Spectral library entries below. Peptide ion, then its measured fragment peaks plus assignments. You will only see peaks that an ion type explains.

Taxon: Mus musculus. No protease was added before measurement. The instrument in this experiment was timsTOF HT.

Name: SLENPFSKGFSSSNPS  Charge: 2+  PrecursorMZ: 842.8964
203.10 <92> y2
300.12 <35> y3-NH3
317.14 <74> y3
330.17 <98> b3
426.20 <18> b4-H2O
444.21 <79> b4
460.25 <49> int PFSK
474.18 <19> y5-NH3
491.21 <33> y5
578.24 <34> y6
641.31 <20> b12²⁺
684.83 <27> b13²⁺
688.33 <52> b6
733.33 <30> b14-NH3²⁺
741.84 <76> b14²⁺
790.87 <22> y15-NH3²⁺
834.38 <60> precursor-NH3²⁺
834.89 <100> precursor-NH3²⁺ M+1
1107.55 <22> b10
1108.55 <23> b10 M+1
1241.58 <24> y12
1482.69 <45> b14
Match confidence: secure

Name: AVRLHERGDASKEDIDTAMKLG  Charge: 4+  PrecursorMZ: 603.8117
317.21 <11> y3
448.26 <13> y4
483.92 <15> b13³⁺
517.78 <11> b9²⁺
519.30 <12> y5
522.26 <100> b14³⁺
559.96 <19> b15³⁺
560.29 <23> b15³⁺ M+1
596.81 <18> b11²⁺
598.30 <14> b16³⁺
599.31 <28> precursor-H2O⁴⁺
599.55 <14> precursor-NH3⁴⁺
660.86 <42> b12²⁺
716.38 <15> b13-H2O²⁺
735.37 <30> y7
742.04 <21> b20³⁺
782.89 <34> b14²⁺
848.45 <24> y8
963.48 <11> y9
964.48 <12> y9 M+1
982.99 <17> b18²⁺
Match confidence: secure

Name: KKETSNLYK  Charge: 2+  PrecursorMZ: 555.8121
310.17 <47> y2
336.17 <6> b6-NH3²⁺
474.24 <7> b8-NH3²⁺
482.77 <6> b8²⁺
483.25 <7> y8-NH3²⁺
491.76 <13> y8²⁺
492.27 <16> y8²⁺ M+1
546.81 <19> precursor-H2O²⁺
547.30 <92> precursor-NH3²⁺
624.34 <11> y5
688.36 <6> b6
707.37 <7> y6-H2O
725.39 <28> y6
783.45 <7> b7-H2O
784.42 <22> b7-NH3
801.44 <11> b7
836.41 <10> y7-H2O
837.41 <11> y7-NH3
854.43 <100> y7
964.50 <9> b8
982.52 <48> y8
983.53 <58> y8 M+1
Match confidence: secure